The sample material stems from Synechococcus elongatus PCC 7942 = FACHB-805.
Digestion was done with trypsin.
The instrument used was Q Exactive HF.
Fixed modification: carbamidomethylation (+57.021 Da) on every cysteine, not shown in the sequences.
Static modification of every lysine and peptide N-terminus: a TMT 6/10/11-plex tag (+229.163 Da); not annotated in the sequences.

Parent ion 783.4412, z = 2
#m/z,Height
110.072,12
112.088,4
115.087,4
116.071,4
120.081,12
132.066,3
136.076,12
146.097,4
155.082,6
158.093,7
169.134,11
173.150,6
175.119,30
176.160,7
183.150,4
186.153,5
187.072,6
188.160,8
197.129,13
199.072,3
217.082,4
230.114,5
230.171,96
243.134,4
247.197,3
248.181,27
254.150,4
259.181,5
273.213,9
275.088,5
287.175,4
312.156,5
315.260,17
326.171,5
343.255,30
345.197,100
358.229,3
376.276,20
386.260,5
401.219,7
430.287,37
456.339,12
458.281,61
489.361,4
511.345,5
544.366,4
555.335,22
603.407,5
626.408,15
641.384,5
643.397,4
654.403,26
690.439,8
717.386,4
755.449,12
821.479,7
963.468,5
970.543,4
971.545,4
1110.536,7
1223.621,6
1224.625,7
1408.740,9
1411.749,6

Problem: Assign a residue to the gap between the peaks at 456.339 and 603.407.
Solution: The match is phenylalanine (F): gap 147.068, residue mass 147.068.

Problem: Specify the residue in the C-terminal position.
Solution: R (arginine).

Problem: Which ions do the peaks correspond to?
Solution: 175.119: y1, 963.468: y8, 1110.536: y9, 1223.621: y10, 343.255: b1, 456.339: b2, 603.407: b3, 690.439: b4, 821.479: b5, 158.093: y1-NH3, 315.260: a1, 112.088: R-NH3 immonium, 120.081: F immonium, 230.171: intact tag, 1224.625: y10 M+1

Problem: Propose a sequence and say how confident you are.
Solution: LIFSMLNNTQR, 0.99

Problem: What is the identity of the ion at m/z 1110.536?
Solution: Assignment for m/z 1110.536: y9, i.e. the last 9 residues (FSMLNNTQR), charge 1+.

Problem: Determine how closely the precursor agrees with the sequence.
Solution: Since the calculated m/z is 783.4372, the error works out to +5.1 ppm.

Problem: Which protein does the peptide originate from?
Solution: Twitching motility protein (Synpcc7942_2070, Q31LG9), residues 52 to 62; the same sequence is also encoded elsewhere (other genes: 1).